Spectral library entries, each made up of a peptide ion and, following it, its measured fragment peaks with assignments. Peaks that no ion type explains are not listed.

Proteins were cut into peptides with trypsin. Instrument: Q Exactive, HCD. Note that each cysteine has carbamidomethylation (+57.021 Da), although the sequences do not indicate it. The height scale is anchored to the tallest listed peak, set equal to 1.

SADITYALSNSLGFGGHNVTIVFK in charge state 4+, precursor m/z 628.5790
173.128 / 0.20 <int LS-CO>
183.112 / 0.12 <int LS-H2O>
185.128 / 0.13 <int AL>
201.123 / 0.79 <int LS>
202.082 / 0.32 <int SN>
207.112 / 0.16 <int YA-CO>
215.138 / 0.16 <int IT>
229.118 / 0.31 <int DI>
235.107 / 0.21 <int YA>
237.123 / 0.63 <int TY-CO>
265.118 / 0.39 <int TY>
271.103 / 0.21 <int SNS-H2O>
274.103 / 0.99 <b3>
276.170 / 0.13 <y2-H2O>
289.113 / 0.20 <int SNS>
294.180 / 0.99 <y2>
312.155 / 0.28 <int DIT-H2O>
330.165 / 0.18 <int DIT>
336.155 / 0.26 <int TYA>
359.191 / 0.20 <a4>
387.186 / 0.12 <b4>
393.249 / 0.42 <y3>
470.224 / 0.16 <b5-H2O>
479.279 / 0.12 <y8^2+>
488.233 / 0.17 <b5>
506.335 / 0.12 <y4>
536.301 / 0.29 <y10^2+>
607.379 / 0.19 <y5>
609.834 / 0.22 <y11^2+>
633.287 / 0.21 <b6-H2O>
638.345 / 1.00 <y12^2+>
694.886 / 0.35 <y13^2+>
704.323 / 0.22 <b7-H2O>
722.333 / 0.24 <b7>
738.403 / 0.36 <y14^2+>
795.423 / 0.15 <y15^2+>
820.491 / 0.21 <y7>
829.935 / 0.11 <y16-H2O^2+>
830.428 / 0.17 <y16-NH3^2+>
838.940 / 0.26 <y16^2+>
1014.571 / 0.12 <y9>
1071.594 / 0.38 <y10>
1218.658 / 0.11 <y11>
1275.682 / 0.27 <y12>
Reliability: 0.99

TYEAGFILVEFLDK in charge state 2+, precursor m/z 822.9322
120.081 / 0.24 <Imm-F>
129.102 / 0.10 <y1-H2O>
130.086 / 0.03 <y1-NH3>
136.075 / 0.27 <Imm-Y>
147.113 / 0.06 <y1>
185.165 / 0.03 <int LV-CO>
199.180 / 0.04 <int IL-CO>
201.087 / 0.03 <int EA>
201.123 / 0.06 <int VE-CO>
213.159 / 0.04 <int LV>
227.175 / 0.03 <int IL>
229.118 / 0.07 <int VE>
233.164 / 0.03 <int FI-CO>
237.123 / 1.00 <a2>
244.128 / 0.03 <y2-H2O>
249.123 / 0.03 <int EF-CO>
258.108 / 0.04 <int EAG>
261.159 / 0.03 <int FI>
262.139 / 0.09 <y2>
265.118 / 0.35 <b2>
276.134 / 0.03 <int AGF>
277.117 / 0.03 <int EF>
293.113 / 0.07 <int YE>
318.180 / 0.05 <int GFI>
342.202 / 0.05 <int LVE>
364.149 / 0.03 <int YEA>
375.223 / 0.06 <y3>
376.150 / 0.03 <b3-H2O>
376.186 / 0.05 <int VEF>
389.217 / 0.04 <int AGFI>
394.160 / 0.11 <b3>
431.265 / 0.03 <int GFIL>
489.269 / 0.03 <int LVEF>
504.209 / 0.03 <b5-H2O>
522.291 / 0.13 <y4>
651.276 / 0.04 <b6-H2O>
651.334 / 0.12 <y5>
750.401 / 0.13 <y6>
863.485 / 0.17 <y7>
976.570 / 0.13 <y8>
1123.642 / 0.04 <y9>
1180.660 / 0.13 <y10>
1251.695 / 0.14 <y11>
1380.739 / 0.10 <y12>
Reliability: 0.99